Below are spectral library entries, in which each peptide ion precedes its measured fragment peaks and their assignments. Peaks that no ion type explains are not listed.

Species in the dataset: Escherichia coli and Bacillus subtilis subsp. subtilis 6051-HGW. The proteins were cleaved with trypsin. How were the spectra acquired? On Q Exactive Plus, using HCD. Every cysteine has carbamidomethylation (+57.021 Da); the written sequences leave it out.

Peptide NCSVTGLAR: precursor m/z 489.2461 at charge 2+
86.097 <68> imm L/I
87.056 <14> a1
275.082 <70> b2
416.259 <54> y4
517.310 <98> y5
616.375 <30> y6
703.417 <100> y7
Probability correct: 98%

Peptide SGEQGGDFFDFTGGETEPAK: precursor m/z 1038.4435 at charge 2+
145.061 <9> b2
147.112 <9> y1
186.085 <5> internal QG
187.071 <9> internal GE
200.140 <5> y2-H2O
218.149 <7> y2
240.096 <17> internal EQ-H2O
258.108 <15> internal EQ
274.103 <30> b3
315.129 <5> internal GEQ
315.202 <100> y3
358.136 <9> internal QGGD
402.162 <16> b4
444.243 <8> y4
459.183 <5> b5
498.194 <5> b6-H2O
545.292 <16> y5
613.218 <5> b7-H2O
631.234 <19> b7
731.357 <9> y7
750.301 <5> a8
778.299 <5> b8
788.379 <45> y8
889.427 <51> y9
892.891 <6> y17-H2O^2
1036.500 <46> y10
1040.407 <6> b10
1151.524 <67> y11
1298.589 <66> y12
1445.668 <38> y13
1560.679 <16> y14
1617.711 <26> y15
1674.733 <53> y16
Probability correct: 99%

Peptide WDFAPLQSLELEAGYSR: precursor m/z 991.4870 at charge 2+
159.091 <29> imm W
175.119 <3> y1
183.149 <8> internal PL-CO
191.117 <2> internal FA-CO
211.144 <7> internal PL
219.112 <2> internal FA
235.107 <2> internal DF-CO
262.151 <5> y2
263.102 <3> internal DF
274.118 <2> a2
302.113 <45> b2
334.139 <6> internal DFA
339.202 <16> internal PLQ
410.241 <1> internal APLQ
425.215 <2> y3
426.234 <2> internal PLQS
449.181 <36> b3
482.235 <7> y4
492.223 <4> a4
520.218 <7> b4
539.320 <2> internal PLQSL
553.273 <14> y5
617.805 <2> y11-H2O^2
668.359 <3> internal PLQSLE
682.312 <10> y6
722.876 <2> y13-H2O^2
723.369 <3> y13-NH3^2
731.878 <16> y13^2
767.393 <4> y14^2
795.399 <14> y7
906.430 <2> y8-H2O
924.440 <15> y8
1037.524 <10> y9
1124.556 <30> y10
1234.601 <2> y11-H2O
1235.588 <5> y11-NH3
1252.615 <17> y11
1365.698 <7> y12
1444.737 <3> y13-H2O
1445.732 <4> y13-NH3
1462.750 <100> y13
1533.784 <9> y14
1680.865 <3> y15
Probability correct: 99%

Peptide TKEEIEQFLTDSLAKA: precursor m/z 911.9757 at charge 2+
200.139 <61> y2-H2O
201.124 <11> y2-NH3
212.138 <11> b2-H2O
218.150 <91> y2
230.150 <94> b2
289.186 <57> y3
341.183 <15> b3-H2O
359.192 <25> b3
470.225 <12> b4-H2O
488.232 <70> b4
489.304 <60> y5
573.326 <13> a5
601.319 <40> b5
604.328 <16> y6
705.376 <46> y7
730.362 <19> b6
818.460 <55> y8
858.427 <17> b7
902.966 <20> p-H2O^2
965.527 <43> y9
1093.586 <51> y10
1118.562 <14> b9
1222.628 <100> y11
1334.648 <16> b11
1335.714 <44> y12
1464.752 <66> y13
1534.775 <18> b13
1587.785 <13> b14-H2O
1605.787 <72> b14
Probability correct: 99%